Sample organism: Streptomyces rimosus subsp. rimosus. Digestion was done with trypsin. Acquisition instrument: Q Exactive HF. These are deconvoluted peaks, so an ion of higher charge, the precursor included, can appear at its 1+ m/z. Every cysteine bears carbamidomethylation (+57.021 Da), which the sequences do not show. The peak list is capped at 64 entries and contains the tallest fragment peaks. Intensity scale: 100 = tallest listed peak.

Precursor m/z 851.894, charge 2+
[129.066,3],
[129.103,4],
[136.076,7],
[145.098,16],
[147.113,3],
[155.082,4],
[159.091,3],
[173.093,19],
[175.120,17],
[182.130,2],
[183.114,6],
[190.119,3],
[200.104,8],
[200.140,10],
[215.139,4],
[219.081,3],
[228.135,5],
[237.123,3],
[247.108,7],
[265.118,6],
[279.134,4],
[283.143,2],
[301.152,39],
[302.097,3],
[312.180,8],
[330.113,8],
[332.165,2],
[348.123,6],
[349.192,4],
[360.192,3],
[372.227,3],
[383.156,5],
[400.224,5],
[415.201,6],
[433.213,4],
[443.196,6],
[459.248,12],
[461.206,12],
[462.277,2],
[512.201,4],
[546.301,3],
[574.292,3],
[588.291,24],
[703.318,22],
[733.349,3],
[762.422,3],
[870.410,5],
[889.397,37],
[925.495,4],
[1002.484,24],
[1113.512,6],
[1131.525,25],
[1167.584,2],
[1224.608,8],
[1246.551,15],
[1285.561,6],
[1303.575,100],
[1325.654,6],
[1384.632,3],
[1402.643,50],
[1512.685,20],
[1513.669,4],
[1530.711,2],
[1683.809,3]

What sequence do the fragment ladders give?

The precursor ion (m/z 851.894, charge 2+) has a neutral mass of 1701.773 Da.

The y ladder begins at 19.018 (water plus a proton) and is read from the C-terminus:
y1 175.120: +156.102 = R
y2 312.180: +137.060 = H
y3 459.248: +147.068 = F
y4 588.291: +129.043 = E
y5 703.318: +115.027 = D
y6 889.397: +186.079 = W
y7 1002.484: +113.087 = L/I
y8 1131.525: +129.041 = E
y9 1246.551: +115.026 = D
y10 1303.575: +57.024 = G
y11 1402.643: +99.068 = V
y12 1530.711: +128.068 = Q
From the last y ion to the whole peptide (MH+): 172.07 = a gap consistent with A + T

b series, read from the N-terminus, starting from a proton (1.007):
b2 173.093: +172.086 = a gap consistent with A + T
b3 301.152: +128.059 = Q
b4 400.224: +99.072 = V

Reading, N- to C-terminus: [172.086]QVGDELWDEFHR (unresolved stretches are given as masses). Each L may be isoleucine.

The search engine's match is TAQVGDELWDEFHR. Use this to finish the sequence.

172.086 Da is TA, whose residues add up to 172.085.
The peptide's calculated mass is 1701.775 Da.

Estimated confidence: 99%
Fragment ions: 145.098 [a2], 155.082 [b2-H2O], 159.091 [immonium W], 173.093 [b2], 175.120 [y1], 200.104 [internal-AQ], 200.140 [internal-QV-CO], 228.135 [internal-QV], 283.143 [b3-H2O], 301.152 [b3], 302.097 [internal-GDE], 312.180 [y2], 372.227 [a4], 400.224 [b4], 415.201 [internal-LWD], 459.248 [y3], 588.291 [y4], 703.318 [y5], 889.397 [y6], 1002.484 [y7], 1113.512 [y8-H2O], 1131.525 [y8], 1246.551 [y9], 1285.561 [y10-H2O], 1303.575 [y10], 1384.632 [y11-H2O], 1402.643 [y11], 1512.685 [y12-H2O], 1513.669 [y12-NH3], 1530.711 [y12]